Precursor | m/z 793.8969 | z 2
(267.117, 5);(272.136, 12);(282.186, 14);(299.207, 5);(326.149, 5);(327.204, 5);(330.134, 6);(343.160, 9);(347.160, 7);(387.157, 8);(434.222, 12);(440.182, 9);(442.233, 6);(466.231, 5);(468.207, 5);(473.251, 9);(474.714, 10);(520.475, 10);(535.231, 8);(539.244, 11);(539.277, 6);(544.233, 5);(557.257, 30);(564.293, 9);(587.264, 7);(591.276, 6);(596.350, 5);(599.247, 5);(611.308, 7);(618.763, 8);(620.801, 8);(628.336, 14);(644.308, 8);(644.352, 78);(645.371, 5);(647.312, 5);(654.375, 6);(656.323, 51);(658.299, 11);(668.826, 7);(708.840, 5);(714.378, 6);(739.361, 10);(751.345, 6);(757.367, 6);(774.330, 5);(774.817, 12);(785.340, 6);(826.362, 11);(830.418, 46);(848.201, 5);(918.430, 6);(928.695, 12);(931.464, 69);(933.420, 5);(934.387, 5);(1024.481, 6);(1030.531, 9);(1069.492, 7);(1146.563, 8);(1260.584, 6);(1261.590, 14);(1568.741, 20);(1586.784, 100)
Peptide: VAGVDDVTGEPLMQR
Confidence in the match: 99%
Elemental formula: C66H111N19O24S
Share of listed intensity explained: 56%
From protein: adenylate kinase (CHLRE_12g557600v5, A0A2K3D5Q3)
Residues: 174-188
Precursor neutral mass: 1585.779 Da
Stretches of unproven order: V1-A2, G3-V4, G9-E10, P11-L12, M13-R15
Peaks accounted for:
(267.117, 5) ?;(272.136, 12) ?;(282.186, 14) ?;(299.207, 5) a4;(326.149, 5) ?;(327.204, 5) b4;(330.134, 6) ?;(343.160, 9) int(AGVD);(347.160, 7) ?;(387.157, 8) ?;(434.222, 12) y3;(440.182, 9) ?;(442.233, 6) b5;(466.231, 5) y8++;(468.207, 5) ?;(473.251, 9) ?;(474.714, 10) ?;(520.475, 10) ?;(535.231, 8) ?;(539.244, 11) b6-H2O;(539.277, 6) ?;(544.233, 5) ?;(557.257, 30) b6;(564.293, 9) ?;(587.264, 7) ?;(591.276, 6) ?;(596.350, 5) ?;(599.247, 5) ?;(611.308, 7) ?;(618.763, 8) ?;(620.801, 8) ?;(628.336, 14) ?;(644.308, 8) ?;(644.352, 78) y5;(645.371, 5) ?;(647.312, 5) ?;(654.375, 6) ?;(656.323, 51) b7;(658.299, 11) ?;(668.826, 7) ?;(708.840, 5) y13++;(714.378, 6) ?;(739.361, 10) b8-H2O;(751.345, 6) ?;(757.367, 6) b8;(774.330, 5) ?;(774.817, 12) ?;(785.340, 6) ?;(826.362, 11) ?;(830.418, 46) y7;(848.201, 5) ?;(918.430, 6) ?;(928.695, 12) ?;(931.464, 69) y8;(933.420, 5) ?;(934.387, 5) ?;(1024.481, 6) ?;(1030.531, 9) y9;(1069.492, 7) ?;(1146.563, 8) ?;(1260.584, 6) y11;(1261.590, 14) ?;(1568.741, 20) ?;(1586.784, 100) p

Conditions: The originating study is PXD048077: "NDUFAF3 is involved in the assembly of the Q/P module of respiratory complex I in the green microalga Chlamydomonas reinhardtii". Source species: Chlamydomonas reinhardtii. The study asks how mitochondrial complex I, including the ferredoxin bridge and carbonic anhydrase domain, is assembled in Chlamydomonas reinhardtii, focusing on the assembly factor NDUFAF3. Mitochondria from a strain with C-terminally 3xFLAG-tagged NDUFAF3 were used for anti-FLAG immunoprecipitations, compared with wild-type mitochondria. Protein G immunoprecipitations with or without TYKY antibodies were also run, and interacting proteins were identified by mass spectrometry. Cleaved with trypsin. Note that the instrument was Q Exactive.